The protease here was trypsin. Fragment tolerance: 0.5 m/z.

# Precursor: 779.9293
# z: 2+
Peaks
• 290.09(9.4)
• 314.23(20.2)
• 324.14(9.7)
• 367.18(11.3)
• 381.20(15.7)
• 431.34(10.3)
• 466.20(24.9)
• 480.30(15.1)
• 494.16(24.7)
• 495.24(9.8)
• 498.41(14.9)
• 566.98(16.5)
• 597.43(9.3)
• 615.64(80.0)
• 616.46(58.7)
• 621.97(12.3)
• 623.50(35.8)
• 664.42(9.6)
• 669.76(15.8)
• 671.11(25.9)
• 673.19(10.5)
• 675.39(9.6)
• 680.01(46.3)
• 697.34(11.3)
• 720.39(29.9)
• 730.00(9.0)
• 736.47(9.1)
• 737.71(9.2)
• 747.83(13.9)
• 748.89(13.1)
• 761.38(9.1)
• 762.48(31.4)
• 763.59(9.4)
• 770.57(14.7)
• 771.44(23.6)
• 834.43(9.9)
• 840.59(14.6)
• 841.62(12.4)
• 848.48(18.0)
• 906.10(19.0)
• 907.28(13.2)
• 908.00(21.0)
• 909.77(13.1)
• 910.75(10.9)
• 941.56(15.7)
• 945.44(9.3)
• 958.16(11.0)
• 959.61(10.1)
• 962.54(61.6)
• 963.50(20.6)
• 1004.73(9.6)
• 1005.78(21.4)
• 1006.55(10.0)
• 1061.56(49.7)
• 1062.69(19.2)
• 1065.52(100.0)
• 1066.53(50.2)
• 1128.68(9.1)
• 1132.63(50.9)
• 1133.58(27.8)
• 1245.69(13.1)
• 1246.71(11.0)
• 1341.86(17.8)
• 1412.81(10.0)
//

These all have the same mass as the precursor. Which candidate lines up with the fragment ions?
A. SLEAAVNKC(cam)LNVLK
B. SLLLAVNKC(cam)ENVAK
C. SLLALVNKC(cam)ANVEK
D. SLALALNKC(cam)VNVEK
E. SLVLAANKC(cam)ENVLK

Chosen: B (SLLLAVNKC(cam)ENVAK). Matched b and y ions per candidate: 5 for A, 19 for B, 12 for C, 3 for D and 6 for E.

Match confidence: near certain, 99%
Annotated peaks: 431.34 y4, 720.39 y6, 848.48 y7, 962.54 y8, 1061.56 y9, 1132.63 y10, 566.98 y10(2+), 1245.69 y11, 623.50 y11(2+), 680.01 y12(2+), 736.47 y13(2+), 314.23 b3, 498.41 b5, 597.43 b6, 1128.68 b10, 1341.86 b12, 1412.81 b13, 480.30 b5-18, 963.50 y8+i, 1062.69 y9+i, 1133.58 y10+i, 1246.71 y11+i